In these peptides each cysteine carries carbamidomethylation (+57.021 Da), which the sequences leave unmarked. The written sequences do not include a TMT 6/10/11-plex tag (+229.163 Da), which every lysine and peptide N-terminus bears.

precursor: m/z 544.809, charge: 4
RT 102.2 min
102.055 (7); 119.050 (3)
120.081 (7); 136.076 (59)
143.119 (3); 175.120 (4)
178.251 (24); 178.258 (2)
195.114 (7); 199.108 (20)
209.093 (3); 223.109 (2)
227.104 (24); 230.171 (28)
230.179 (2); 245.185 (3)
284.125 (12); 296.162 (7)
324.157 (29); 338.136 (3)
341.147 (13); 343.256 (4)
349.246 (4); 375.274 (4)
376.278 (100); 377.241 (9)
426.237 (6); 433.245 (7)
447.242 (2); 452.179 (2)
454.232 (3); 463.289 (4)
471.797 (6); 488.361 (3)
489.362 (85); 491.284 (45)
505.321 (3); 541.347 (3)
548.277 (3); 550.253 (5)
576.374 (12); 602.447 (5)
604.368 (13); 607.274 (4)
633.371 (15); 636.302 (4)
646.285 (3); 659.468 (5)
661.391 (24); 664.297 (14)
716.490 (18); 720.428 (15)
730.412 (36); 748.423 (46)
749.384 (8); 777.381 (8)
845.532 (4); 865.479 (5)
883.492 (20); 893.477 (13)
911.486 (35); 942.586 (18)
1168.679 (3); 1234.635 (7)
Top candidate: FNIGSYPPEPEGGIIK
Posterior probability: 0.99
Competing matches: none found
Modified residues: only the fixed ones
Theoretical neutral mass: 2175.1982 Da
Share of listed intensity explained: 85%
Bonds covered: 14 of 15
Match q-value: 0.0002
Protein match: Flagellar hook protein FlgE (Dhaf_4124, B8FTP1)
Protein positions: 160-175
Organism: Desulfitobacterium hafniense
Observed mass: 2175.207 Da
Order not shown by the fragments: P8-E9
Peak assignments:
m/z 102.055: E immonium
m/z 120.081: F immonium
m/z 136.076: Y immonium
m/z 195.114: int. PP
m/z 199.108: int. PE-CO
m/z 209.093: int. PE-H2O
m/z 227.104: int. PE
m/z 230.171: tag ion
m/z 245.185: y2++
m/z 284.125: int. PEG
m/z 324.157: int. PPE
m/z 341.147: int. PEGG
m/z 349.246: a1
m/z 376.278: y1
m/z 377.241: b1
m/z 454.232: int. PEGGI
m/z 463.289: a2
m/z 471.797: y7++
m/z 489.362: y2
m/z 491.284: b2
m/z 550.253: int. PPEPE
m/z 576.374: a3
m/z 602.447: y3
m/z 604.368: b3
m/z 607.274: int. PPEPEG
m/z 633.371: y10++
m/z 659.468: y4
m/z 661.391: b4
m/z 716.490: y5
m/z 720.428: a5
m/z 730.412: b5-H2O
m/z 748.423: b5
m/z 845.532: y6
m/z 883.492: a6
m/z 893.477: b6-H2O
m/z 911.486: b6
m/z 942.586: y7
m/z 1168.679: y9
m/z 1234.635: b9

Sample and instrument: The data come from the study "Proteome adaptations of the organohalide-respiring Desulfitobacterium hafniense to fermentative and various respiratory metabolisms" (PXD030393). The sample was taken from Desulfitobacterium hafniense DCB-2. Experimental condition: strain: DCB-2; material: cells; extract: OFF-Gel peptide fraction; fraction: 02. Protein cleavage by trypsin. Fragmentation: HCD; instrument: Orbitrap Fusion Lumos.